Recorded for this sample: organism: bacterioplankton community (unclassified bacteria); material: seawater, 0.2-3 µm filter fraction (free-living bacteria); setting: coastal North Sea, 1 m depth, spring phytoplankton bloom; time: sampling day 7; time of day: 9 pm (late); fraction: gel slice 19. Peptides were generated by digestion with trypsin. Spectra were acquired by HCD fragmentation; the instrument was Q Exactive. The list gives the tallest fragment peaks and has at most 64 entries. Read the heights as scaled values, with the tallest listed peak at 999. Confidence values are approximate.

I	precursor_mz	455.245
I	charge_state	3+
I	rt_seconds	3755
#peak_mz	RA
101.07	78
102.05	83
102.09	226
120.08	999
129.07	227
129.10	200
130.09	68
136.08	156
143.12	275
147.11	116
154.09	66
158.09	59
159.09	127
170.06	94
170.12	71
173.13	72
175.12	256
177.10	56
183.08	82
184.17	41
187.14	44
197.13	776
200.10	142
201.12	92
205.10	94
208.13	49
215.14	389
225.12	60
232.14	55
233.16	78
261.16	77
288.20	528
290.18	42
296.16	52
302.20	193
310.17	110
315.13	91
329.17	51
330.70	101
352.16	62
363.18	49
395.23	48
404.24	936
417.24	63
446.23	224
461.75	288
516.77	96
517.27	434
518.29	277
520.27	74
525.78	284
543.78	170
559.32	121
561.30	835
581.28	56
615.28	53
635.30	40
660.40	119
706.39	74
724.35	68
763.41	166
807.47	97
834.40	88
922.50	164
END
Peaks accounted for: no ion series assigned
Rank 1: unknown
Precursor neutral mass: 1362.713 Da